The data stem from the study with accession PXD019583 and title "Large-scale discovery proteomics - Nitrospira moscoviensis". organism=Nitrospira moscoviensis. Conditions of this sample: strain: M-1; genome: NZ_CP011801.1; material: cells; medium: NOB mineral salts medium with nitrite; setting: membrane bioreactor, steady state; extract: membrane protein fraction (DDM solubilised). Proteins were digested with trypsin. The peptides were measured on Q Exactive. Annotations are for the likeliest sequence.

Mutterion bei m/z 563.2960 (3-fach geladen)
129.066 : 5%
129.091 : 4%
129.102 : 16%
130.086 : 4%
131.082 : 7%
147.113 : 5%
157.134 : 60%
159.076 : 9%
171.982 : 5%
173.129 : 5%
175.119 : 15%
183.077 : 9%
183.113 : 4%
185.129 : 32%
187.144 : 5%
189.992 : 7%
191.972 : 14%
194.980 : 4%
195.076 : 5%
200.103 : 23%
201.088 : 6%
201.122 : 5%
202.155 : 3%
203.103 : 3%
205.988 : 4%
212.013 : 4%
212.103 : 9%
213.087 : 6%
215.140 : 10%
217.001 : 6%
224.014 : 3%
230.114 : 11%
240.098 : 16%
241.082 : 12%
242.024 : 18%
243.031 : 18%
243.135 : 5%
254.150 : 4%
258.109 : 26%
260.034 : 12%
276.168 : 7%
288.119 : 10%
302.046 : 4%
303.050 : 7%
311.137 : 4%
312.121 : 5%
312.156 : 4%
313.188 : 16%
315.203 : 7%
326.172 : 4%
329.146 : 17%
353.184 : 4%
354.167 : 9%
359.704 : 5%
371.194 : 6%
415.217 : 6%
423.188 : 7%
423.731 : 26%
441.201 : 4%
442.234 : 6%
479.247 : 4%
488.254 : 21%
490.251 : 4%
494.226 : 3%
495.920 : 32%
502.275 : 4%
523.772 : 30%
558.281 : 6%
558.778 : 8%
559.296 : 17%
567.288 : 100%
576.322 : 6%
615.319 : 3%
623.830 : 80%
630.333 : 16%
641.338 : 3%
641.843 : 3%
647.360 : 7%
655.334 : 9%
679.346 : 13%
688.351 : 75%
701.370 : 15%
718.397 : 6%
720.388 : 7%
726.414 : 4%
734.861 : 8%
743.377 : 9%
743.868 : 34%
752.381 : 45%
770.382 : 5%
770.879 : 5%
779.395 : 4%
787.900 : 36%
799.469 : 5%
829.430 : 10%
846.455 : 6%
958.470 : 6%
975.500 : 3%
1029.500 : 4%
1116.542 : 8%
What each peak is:
| m/z | ion |
|---|---|
| 175.119 | y1 |
| 276.168 | y2 |
| 576.322 | y5 |
| 647.360 | y6 |
| 718.397 | y7 |
| 359.704 | y7^2 |
| 846.455 | y8 |
| 423.731 | y8^2 |
| 975.500 | y9 |
| 488.254 | y9^2 |
| 523.772 | y10^2 |
| 567.288 | y11^2 |
| 623.830 | y12^2 |
| 688.351 | y13^2 |
| 752.381 | y14^2 |
| 787.900 | y15^2 |
| 185.129 | b2 |
| 313.188 | b3 |
| 442.234 | b4 |
| 502.275 | y4-NH3 |
| 559.296 | y5-NH3 |
| 630.333 | y6-NH3 |
| 701.370 | y7-NH3 |
| 829.430 | y8-NH3 |
| 415.217 | y8-NH3^2 |
| 958.470 | y9-NH3 |
| 479.247 | y9-H2O^2 |
| 1116.542 | y11-NH3 |
| 558.281 | y11-H2O^2 |
| 558.778 | y11-NH3^2 |
| 615.319 | y12-NH3^2 |
| 679.346 | y13-H2O^2 |
| 743.377 | y14-H2O^2 |
| 743.868 | y14-NH3^2 |
| 157.134 | a2 |
| 129.066 | internal AG |
| 131.082 | internal SA-CO |
| 159.076 | internal SA |
| 173.129 | internal LS-CO |
| 183.077 | internal AE-H2O |
| 183.113 | internal LS-H2O |
| 200.103 | internal AQ |
| 201.088 | internal AE |
| 201.122 | internal LS |
| 215.140 | internal EL-CO |
| 230.114 | internal QE-CO |
| 240.098 | internal QE-H2O |
| 243.135 | internal EL |
| 258.109 | internal QE |
| 288.119 | internal SAE |
| 311.137 | internal AQE-H2O |
| 329.146 | internal AQE |
| 353.184 | internal QEL-H2O |
| 371.194 | internal QEL |
Proposed sequence: LAQELSAEQAAGSRTR, 0.99
Elemental formula: C68H118N24O26
Bonds covered: 13 of 15
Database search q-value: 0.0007
From protein: OmpA-like domain-containing protein (NITMOv2_2507, A0A0K2GD97)
Species: Nitrospira moscoviensis
Residues whose order the peaks leave open: G12-R14